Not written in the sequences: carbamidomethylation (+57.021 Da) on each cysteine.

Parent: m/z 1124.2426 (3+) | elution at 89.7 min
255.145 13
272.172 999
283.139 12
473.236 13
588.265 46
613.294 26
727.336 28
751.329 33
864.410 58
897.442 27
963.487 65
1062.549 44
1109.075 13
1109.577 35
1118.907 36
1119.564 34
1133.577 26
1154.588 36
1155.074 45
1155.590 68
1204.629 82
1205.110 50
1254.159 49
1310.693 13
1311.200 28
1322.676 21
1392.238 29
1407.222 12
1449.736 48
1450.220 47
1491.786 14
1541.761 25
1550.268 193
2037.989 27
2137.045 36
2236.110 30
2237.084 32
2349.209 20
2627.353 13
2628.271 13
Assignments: y(2) at 272.172; y(5) at 613.294; y(6) at 727.336; y(8) at 897.442; y(11) at 1154.588; y(21) 2+ at 1119.564; y(22) 2+ at 1155.074; y(23) 2+ at 1204.629; y(24) 2+ at 1254.159; y(25) 2+ at 1310.693; y(26) 2+ at 1392.238; y(27) 2+ at 1449.736; b(5) at 473.236; b(6) at 588.265; b(7) at 751.329; b(8) at 864.410; b(9) at 963.487; b(10) at 1062.549; b(11) at 1133.577; b(14) at 1491.786; b(21) 2+ at 1109.075; b(26) 2+ at 1322.676; b(30) 2+ at 1550.268; y(2)-NH3 at 255.145; b(26)-NH3 at 2627.353; b(30)-NH3 2+ at 1541.761; y(25) 2+ 13C at 1311.200
Peptide call: TADGKDYLVVATTRPETLLGDTGVAVNPEDPR
P(correct): 0.90
Modified residues: none; Theoretical neutral mass: 3369.7052 Da; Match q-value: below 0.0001; Source protein: Valine--tRNA ligase (valS, Q8XCB3); Location: 210-241; Measured neutral mass: 3369.706 Da; Residues the ladder does not order: T1-K5, T12-R14, P15-D21, T22-V24, A25-V26, P28-D30, P31-R32

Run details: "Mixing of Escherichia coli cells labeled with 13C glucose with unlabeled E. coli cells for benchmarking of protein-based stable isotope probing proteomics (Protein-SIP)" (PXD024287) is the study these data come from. The sample was taken from Escherichia coli. Experimental condition: strain: K-12; material: cell pellet; medium: M9 minimal medium with glucose. Proteins were cut into peptides with trypsin. Run on Q Exactive Plus, fragmented with HCD.